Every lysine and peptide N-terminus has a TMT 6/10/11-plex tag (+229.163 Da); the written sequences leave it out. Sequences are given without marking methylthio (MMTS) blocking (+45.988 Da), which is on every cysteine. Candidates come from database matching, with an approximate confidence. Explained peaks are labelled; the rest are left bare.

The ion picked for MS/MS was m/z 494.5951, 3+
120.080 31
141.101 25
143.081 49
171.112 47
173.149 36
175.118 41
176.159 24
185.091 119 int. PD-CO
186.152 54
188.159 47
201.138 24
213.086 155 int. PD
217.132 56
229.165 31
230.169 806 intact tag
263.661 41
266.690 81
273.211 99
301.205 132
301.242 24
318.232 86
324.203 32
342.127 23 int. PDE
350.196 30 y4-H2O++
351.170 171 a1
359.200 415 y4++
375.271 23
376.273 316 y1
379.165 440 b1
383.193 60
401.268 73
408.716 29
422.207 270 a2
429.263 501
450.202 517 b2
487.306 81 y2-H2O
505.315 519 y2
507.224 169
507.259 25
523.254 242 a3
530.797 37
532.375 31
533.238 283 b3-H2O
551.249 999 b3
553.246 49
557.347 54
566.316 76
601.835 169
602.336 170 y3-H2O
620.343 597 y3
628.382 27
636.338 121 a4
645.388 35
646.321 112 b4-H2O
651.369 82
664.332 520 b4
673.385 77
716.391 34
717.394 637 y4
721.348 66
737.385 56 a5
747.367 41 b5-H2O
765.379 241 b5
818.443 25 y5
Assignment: CATITPDEK
Posterior probability: 0.99
Not ruled out: -
PTMs: only the fixed ones
Calculated monoisotopic mass: 1480.7671 Da
Mass error: -2.5 ppm
Share of listed intensity explained: 75%
Observed mass: 1480.763 Da
Order not shown by the fragments: none

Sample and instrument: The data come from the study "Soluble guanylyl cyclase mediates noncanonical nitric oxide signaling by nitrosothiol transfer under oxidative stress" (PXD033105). Species listed for the study: Mus musculus and Rattus norvegicus. The peptides result from digestion with trypsin. Instrument: Q Exactive HF.